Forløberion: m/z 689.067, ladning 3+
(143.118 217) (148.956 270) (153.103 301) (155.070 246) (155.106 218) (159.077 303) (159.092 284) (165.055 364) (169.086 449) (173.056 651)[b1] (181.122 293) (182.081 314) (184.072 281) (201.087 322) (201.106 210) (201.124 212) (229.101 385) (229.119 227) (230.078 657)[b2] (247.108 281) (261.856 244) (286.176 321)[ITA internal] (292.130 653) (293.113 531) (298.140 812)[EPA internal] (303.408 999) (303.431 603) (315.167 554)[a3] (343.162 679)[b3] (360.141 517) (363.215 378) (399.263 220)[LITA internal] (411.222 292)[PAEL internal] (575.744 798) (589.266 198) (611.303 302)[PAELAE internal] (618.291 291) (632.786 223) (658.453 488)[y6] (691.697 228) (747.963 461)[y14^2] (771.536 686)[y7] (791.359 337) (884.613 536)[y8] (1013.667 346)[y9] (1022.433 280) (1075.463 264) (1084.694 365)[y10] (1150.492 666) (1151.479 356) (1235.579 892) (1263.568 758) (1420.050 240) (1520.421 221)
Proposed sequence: [+43.0058]-EGIVEPAELAELITALLLK
Assignment confidence: 0.90
Bond coverage: 9 of 18; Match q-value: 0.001

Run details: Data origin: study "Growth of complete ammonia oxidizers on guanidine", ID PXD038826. Sample organism: Candidatus Nitrospira inopinata. Cleavage enzyme: trypsin. MS2 spectra: HCD, acquired on Q Exactive HF.